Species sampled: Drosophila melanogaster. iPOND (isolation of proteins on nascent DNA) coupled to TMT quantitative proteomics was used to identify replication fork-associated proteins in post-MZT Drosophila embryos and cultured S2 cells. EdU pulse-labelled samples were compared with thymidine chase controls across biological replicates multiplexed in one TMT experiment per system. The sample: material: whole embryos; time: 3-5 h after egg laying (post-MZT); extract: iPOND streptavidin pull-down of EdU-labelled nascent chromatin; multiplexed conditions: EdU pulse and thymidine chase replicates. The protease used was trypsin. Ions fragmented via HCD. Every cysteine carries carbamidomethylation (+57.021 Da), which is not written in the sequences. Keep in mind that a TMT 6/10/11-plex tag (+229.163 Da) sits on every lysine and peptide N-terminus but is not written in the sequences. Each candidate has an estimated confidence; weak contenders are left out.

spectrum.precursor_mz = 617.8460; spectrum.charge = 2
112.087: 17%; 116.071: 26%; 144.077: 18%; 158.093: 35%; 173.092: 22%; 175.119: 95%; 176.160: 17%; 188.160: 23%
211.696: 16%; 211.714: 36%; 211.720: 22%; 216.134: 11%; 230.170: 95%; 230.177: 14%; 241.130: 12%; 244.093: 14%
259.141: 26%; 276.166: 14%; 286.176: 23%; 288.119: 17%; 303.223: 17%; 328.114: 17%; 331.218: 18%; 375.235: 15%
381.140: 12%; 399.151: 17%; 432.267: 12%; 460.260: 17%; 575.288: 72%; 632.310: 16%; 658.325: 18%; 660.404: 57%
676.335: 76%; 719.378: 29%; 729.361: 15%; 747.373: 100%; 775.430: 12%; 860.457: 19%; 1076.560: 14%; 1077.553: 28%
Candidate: TEDTALVTR, 99%
Modified residues: only the fixed ones | Chemical formula: C49[13C]4H92N13[15N]O19 | Calculated mass: 1233.6768 Da | Error: +0.5 ppm | Intensity explained: 72% | Cleavages seen: 8 of 8 | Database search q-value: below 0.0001 | Order not shown by the fragments: none
Fragment assignments: imm(R-NH3) (112.087), y1-NH3 (158.093), internal TA (173.092), y1 (175.119), intact tag (230.170), y2-NH3 (259.141), y2 (276.166), internal TAL (286.176), internal DTA (288.119), a1 (303.223), b1 (331.218), y3 (375.235), a2 (432.267), b2 (460.260), b3 (575.288), b4-H2O (658.325), y6 (660.404), b4 (676.335), a5 (719.378), b5-H2O (729.361), b5 (747.373), y7 (775.430), b6 (860.457)